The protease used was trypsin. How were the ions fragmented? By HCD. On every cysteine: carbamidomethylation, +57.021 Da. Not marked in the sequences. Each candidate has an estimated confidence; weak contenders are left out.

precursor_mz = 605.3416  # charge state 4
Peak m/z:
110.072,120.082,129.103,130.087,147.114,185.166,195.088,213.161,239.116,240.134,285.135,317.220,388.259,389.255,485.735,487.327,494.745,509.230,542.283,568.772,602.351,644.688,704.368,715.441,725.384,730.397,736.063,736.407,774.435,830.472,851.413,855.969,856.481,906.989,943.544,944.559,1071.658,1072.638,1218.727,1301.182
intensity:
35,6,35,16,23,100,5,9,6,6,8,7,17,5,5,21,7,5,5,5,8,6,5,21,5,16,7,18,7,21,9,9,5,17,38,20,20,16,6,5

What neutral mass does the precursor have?
The calculation (m/z − 1.00728) × 4 returns 2417.337 Da.

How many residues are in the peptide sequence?
22 residues long.

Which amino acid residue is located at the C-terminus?
K, that is, lysine.

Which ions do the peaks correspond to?
110.072 = immonium H, 120.082 = immonium F, 129.103 = y1-H2O, 130.087 = y1-NH3, 147.114 = y1, 185.166 = a2, 213.161 = b2, 239.116 = int. HT, 285.135 = int. FH, 317.220 = y3, 388.259 = y4, 389.255 = int. FKL, 487.327 = y5, 602.351 = y6, 644.688 = b17 3+, 715.441 = y7, 736.063 = y20 3+, 830.472 = y8, 855.969 = y15 2+, 943.544 = y9, 1071.658 = y10, 1218.727 = y11

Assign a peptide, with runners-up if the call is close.
VLGTVHTHAFHFKLDLDVAGLK (firm)

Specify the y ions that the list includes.
y1, y3, y4, y5, y6, y7, y8, y9, y10, y11, y15 and y20.

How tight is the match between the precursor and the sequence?
Error in ppm: +6.3 (calculated m/z 605.3378).

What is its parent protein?
Amine oxidase [copper-containing] 2 (AOC2, O75106), residues 511 to 532.